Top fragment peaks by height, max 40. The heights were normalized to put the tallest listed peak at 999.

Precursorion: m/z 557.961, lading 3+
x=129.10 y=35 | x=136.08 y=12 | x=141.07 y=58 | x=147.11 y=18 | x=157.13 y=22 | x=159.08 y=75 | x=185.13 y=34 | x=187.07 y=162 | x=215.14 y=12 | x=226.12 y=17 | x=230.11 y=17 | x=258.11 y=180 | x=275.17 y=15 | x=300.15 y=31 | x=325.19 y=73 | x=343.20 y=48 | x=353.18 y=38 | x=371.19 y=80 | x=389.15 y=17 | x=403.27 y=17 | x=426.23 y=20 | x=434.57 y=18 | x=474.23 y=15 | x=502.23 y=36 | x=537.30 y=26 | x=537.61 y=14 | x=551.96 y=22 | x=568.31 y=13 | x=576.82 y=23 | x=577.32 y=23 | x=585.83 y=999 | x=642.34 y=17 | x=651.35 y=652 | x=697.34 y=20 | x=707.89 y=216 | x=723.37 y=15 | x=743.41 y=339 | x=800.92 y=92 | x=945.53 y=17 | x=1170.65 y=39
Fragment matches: y1 (147.11) | y2 (275.17) | y3 (403.27) | y8 (945.53) | y9^2 (537.30) | y10 (1170.65) | y10^2 (585.83) | y11^2 (651.35) | y12^2 (707.89) | y13^2 (743.41) | y14^2 (800.92) | b2 (187.07) | b3 (258.11) | b4 (371.19) | b5 (502.23) | y1-H2O (129.10) | y10-H2O^2 (576.82) | y10-NH3^2 (577.32) | y11-H2O^2 (642.34) | b4-H2O (353.18) | a2 (159.08) | a3 (230.11) | a4 (343.20) | a5 (474.23) | p-H2O^3 (551.96) | internal AL-CO (157.13) | internal AL (185.13) | internal PQ (226.12) | internal DAL (300.15)
Peptide: ADALMPQETQALKQK
Probability: 0.99
Runners-up: n/a
Modifications: none
Intensity explained: 92%
Neutral mass: 1670.861 Da

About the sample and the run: The sample: run type: standard. Ions fragmented via HCD. The peptides are synthetic standards.